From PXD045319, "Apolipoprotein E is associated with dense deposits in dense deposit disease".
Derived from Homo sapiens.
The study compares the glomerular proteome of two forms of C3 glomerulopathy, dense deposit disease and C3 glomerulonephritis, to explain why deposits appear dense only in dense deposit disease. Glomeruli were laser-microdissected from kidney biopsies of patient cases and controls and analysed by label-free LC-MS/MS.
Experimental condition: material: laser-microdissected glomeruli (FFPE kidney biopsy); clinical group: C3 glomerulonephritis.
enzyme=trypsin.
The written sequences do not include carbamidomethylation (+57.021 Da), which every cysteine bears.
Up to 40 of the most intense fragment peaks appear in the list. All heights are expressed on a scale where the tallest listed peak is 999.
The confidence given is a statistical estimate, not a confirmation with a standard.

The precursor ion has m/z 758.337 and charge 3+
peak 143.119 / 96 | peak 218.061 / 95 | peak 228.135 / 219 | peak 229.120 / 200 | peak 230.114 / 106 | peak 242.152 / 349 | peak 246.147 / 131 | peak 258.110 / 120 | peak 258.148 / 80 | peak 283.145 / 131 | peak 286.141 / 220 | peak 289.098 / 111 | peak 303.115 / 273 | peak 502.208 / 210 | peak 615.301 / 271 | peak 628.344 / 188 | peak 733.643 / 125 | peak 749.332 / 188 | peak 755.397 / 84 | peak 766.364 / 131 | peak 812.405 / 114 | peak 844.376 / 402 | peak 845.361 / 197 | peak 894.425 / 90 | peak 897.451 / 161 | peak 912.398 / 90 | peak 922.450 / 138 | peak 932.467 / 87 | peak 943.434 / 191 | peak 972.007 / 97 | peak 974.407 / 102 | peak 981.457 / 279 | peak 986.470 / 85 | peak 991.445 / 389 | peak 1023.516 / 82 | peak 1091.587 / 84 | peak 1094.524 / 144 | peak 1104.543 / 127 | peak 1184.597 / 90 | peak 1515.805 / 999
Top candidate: AACAQLNDFLQEYGTQGCQV
Chance of being right: 90%
Modifications: only the fixed ones; Monoisotopic mass: 2271.9889 Da; Matched intensity: 36%; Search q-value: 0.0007; Order not shown by the fragments: A1-C3, A4-Q5, N7-D8, Q11-E12, G14-C18, Q19-V20
Ion assignments: {"844.376": "b8", "991.445": "b9", "303.115": "b3", "615.301": "b6", "228.135": "y2-18", "502.208": "b5", "229.120": "y2-17", "749.332": "y7", "246.147": "y2", "1104.543": "b10", "974.407": "b9-17", "912.398": "y8"}